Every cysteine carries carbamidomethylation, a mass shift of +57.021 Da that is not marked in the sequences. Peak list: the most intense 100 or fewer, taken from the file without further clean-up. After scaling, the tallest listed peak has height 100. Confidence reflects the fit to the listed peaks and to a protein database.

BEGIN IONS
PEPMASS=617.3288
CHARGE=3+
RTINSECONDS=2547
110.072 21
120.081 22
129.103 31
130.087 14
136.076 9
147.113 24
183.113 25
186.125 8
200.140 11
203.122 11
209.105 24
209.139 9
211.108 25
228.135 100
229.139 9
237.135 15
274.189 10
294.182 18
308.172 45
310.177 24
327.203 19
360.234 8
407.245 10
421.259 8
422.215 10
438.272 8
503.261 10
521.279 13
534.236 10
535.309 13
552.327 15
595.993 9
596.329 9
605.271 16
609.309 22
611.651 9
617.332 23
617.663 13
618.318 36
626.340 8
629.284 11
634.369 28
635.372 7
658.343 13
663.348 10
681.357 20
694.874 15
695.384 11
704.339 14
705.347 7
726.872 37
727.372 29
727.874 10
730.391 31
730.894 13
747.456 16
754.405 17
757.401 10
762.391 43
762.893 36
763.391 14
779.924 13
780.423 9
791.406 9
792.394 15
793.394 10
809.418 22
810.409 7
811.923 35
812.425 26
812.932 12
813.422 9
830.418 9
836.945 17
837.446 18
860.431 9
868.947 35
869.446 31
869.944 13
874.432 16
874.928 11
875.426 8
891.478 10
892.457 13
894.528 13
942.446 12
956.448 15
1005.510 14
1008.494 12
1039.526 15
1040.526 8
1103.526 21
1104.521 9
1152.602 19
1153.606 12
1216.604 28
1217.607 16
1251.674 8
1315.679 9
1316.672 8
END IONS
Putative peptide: LNVAHVLFM[Oxidation]QENKYK (high)
Modified residues: oxidation on M9 | Precursor mass error: +4.8 ppm | Explained intensity: 78%
Peaks accounted for:
* 228.135 = b2
* 308.172 = int VAH
* 762.391 = y12++
* 726.872 = y11++
* 762.893 = y12++ isotope
* 868.947 = y14++
* 811.923 = y13++
* 129.103 = y1-H2O
* 869.446 = y14++ isotope
* 730.391 = y12-CH4SO++
* 727.372 = y11++ isotope
* 1216.604 = y9
* 634.369 = b6
* 812.425 = y13++ isotope
* 211.108 = b2-NH3
* 209.105 = int AH
* 310.177 = y2
* 147.113 = y1
* 617.332 = p+++
* 120.081 = F immonium
* 809.418 = y6
* 110.072 = H immonium
* 1103.526 = y8
* 681.357 = y5
* 327.203 = b3
* 1152.602 = y9-CH4SO
* 837.446 = y14-CH4SO++ isotope
* 836.945 = y14-CH4SO++
* 747.456 = b7
* 1217.607 = y9 isotope
* 694.874 = y11-CH4SO++
* 956.448 = y7
* 237.135 = int HV
* 792.394 = y6-NH3
* 1039.526 = y8-CH4SO
* 763.391 = y12++ 2nd isotope
* 130.087 = y1-NH3
* 892.457 = y7-CH4SO
* 658.343 = y10++
* 617.663 = p+++ isotope
* 779.924 = y13-CH4SO++
* 730.894 = y12-CH4SO++ isotope
* 869.944 = y14++ 2nd isotope
* 521.279 = b9++
* 894.528 = b8
* 812.932 = y13++ 2nd isotope
* 1153.606 = y9-CH4SO isotope
* 200.140 = a2
* 727.874 = y11++ 2nd isotope
* 407.245 = int VAHV
* 422.215 = int NVAH
* 793.394 = y6-NH3 isotope
* 663.348 = y5-H2O
* 1104.521 = y8 isotope
* 1315.679 = y10
* 780.423 = y13-CH4SO++ isotope
* 791.406 = y6-H2O
* 209.139 = int HV-CO
* 595.993 = p-CH4SO+++
* 136.076 = Y immonium
* 229.139 = b2 isotope
* 611.651 = p-NH3+++
* 860.431 = y14-NH3++
* 596.329 = p-CH4SO+++ isotope
* 421.259 = int AHVL
* 438.272 = y3
* 1251.674 = y10-CH4SO
* 626.340 = y10-CH4SO++
* 1316.672 = y10 isotope
* 1040.526 = y8-CH4SO isotope
* 635.372 = b6 isotope

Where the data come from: Sampled organism(s): Homo sapiens. The protein sample was treated with trypsin for digestion. Fragmentation used: HCD.